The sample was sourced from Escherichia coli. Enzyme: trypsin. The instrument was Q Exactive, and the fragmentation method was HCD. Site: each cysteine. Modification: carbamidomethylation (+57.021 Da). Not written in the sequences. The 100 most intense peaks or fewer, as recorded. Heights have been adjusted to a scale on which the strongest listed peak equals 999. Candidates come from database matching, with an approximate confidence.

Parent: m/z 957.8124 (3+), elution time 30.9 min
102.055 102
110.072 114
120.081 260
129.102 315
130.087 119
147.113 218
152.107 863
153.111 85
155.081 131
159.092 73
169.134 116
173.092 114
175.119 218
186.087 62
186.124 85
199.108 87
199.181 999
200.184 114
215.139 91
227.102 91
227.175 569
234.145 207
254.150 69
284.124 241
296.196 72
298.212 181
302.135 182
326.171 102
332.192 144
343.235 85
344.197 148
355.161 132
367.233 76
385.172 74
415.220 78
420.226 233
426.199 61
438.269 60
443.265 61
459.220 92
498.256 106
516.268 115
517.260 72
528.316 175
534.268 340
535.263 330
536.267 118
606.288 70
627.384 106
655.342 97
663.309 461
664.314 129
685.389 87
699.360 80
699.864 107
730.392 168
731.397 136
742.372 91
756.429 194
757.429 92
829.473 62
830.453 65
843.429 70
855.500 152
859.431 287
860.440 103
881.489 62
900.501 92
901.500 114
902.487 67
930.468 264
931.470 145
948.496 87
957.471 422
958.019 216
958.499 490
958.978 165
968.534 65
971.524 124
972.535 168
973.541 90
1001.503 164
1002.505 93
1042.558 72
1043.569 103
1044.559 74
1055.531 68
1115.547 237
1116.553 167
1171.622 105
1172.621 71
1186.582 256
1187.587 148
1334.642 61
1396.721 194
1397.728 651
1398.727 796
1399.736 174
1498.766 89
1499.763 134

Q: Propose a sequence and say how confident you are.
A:
1) LISADGKPVSPTEENFANAAK(cr)GADWSK, probability 99%

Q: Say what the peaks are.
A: 199.181 a_2, 227.175 b_2, 663.309 y_6, 129.102 y_1-18, 859.431 y_7, 930.468 y_8, 120.081 F immonium, 1186.582 y_11, 1115.547 y_10, 420.226 y_3, 147.113 y_1, 234.145 y_2, 1116.553 y_10 iso1, 1001.503 y_9, 1187.587 y_11 iso1, 931.470 y_8 iso1, 664.314 y_6 iso1, 130.087 y_1-17, 200.184 a_2 iso1, 860.440 y_7 iso1, 102.055 E immonium, 1002.505 y_9 iso1, 685.389 b_7, 367.233 b_4-18, 159.092 W immonium, 296.196 b_3-18, 606.288 y_5, 843.429 b_16(2+), 968.534 b_10

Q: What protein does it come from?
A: Phosphate-binding protein PstS (pstS, P0AG82), residues 234 to 260.

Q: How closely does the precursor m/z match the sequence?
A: Compared with the calculated m/z (957.8102), the error amounts to +2.3 ppm.

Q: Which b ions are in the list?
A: b2, b7, b10 and b16.

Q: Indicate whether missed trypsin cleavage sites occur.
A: No site was missed.